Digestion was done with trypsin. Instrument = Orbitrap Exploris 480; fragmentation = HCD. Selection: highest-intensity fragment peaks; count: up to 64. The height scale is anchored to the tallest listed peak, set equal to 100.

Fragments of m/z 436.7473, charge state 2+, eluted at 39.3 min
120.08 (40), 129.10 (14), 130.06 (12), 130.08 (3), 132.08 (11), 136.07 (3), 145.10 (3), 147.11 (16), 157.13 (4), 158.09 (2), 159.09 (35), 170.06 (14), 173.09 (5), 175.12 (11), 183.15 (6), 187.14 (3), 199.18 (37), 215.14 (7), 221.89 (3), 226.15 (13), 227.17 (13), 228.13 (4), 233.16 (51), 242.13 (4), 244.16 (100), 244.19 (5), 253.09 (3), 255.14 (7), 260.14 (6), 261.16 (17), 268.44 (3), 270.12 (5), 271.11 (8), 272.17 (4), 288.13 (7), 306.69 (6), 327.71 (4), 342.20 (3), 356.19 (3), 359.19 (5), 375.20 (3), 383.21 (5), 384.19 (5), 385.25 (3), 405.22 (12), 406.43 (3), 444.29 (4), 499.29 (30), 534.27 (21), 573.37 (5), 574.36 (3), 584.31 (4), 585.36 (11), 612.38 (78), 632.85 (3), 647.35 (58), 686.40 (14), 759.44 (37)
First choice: WTLLDPK
Confidence: fairly high
Molecular formula: C42H65N9O11 | Calculated monoisotopic mass: 871.4804 Da | Share of listed intensity explained: 29% | Bonds covered: 5 of 6 | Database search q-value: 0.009 | Residues whose order the peaks leave open: none
Fragment assignments: y1 +K = 147.11, y2 +P = 244.16, y3 +D = 359.19, y5 +LL = 585.36, y6 +T = 686.40, b2 +WT = 288.13, y1-H2O = 129.10, y1-NH3 = 130.08, y2-H2O = 226.15, b2-H2O = 270.12, b3-H2O = 383.21, a2 = 260.14, LLD internal = 342.20, Imm-W = 159.09